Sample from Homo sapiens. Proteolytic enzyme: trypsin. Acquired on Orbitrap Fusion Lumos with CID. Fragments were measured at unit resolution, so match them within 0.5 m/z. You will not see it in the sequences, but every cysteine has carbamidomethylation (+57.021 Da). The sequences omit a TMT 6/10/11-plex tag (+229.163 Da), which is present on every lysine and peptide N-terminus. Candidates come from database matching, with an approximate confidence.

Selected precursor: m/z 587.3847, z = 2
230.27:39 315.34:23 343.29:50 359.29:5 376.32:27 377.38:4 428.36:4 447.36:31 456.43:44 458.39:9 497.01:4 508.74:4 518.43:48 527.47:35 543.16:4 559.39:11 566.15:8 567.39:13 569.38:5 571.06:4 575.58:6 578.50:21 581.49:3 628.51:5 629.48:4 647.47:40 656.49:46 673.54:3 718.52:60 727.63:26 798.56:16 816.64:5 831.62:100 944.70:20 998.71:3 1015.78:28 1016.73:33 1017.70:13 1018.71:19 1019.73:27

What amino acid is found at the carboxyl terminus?
Residue: lysine (K).

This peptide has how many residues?
The peptide is 7 residues long.

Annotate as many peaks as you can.
y(1) 376.32
y(2) 447.36
y(3) 518.43
y(4) 647.47
y(5) 718.52
y(6) 831.62
b(1) 343.29
b(2) 456.43
b(3) 527.47
b(4) 656.49
b(5) 727.63
b(6) 798.56
y(1)-NH3 359.29
a(1) 315.34
a(2) 428.36
a(4) 628.51
p-H2O(2+) 578.50
y(1) iso1 377.38

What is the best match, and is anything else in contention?
ILAEAAK (prob. 99%)